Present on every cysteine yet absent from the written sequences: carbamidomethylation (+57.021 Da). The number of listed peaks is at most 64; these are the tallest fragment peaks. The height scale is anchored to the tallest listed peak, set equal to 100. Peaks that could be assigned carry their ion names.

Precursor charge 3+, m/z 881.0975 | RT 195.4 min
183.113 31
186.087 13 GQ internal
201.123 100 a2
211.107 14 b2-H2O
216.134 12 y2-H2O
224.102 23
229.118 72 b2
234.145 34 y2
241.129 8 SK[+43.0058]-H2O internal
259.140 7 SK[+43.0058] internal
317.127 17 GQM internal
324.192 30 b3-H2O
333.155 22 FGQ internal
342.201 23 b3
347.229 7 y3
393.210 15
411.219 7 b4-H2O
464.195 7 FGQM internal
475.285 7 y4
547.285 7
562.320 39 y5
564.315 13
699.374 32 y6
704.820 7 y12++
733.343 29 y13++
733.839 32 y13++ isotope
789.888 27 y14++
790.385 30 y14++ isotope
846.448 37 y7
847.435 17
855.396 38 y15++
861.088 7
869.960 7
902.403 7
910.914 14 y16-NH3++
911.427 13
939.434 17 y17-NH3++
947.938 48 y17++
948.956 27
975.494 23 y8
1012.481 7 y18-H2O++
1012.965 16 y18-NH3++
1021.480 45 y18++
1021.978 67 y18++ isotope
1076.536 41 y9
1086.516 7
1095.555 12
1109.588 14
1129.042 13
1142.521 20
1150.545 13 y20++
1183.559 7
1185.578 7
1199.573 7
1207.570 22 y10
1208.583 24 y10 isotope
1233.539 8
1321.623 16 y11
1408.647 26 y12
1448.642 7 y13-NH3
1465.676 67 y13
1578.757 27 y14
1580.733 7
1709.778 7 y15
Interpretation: EVLSK[+43.0058]FGQMLGSNMTEFHSQISK - 99%
Mods: carbamylation on K5 | Formula: C114H181N31O37S2 | Theoretical neutral mass: 2640.2676 Da | Matched intensity: 81% | Protein's organism: Homo sapiens | Measured neutral mass: 2640.271 Da

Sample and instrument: Biological source: Homo sapiens. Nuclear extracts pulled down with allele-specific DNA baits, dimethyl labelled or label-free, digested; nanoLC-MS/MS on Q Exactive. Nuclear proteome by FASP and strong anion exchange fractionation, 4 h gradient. Conditions of this sample: strain: LoVo. Protease for the digest: trypsin. The method of fragmentation was HCD.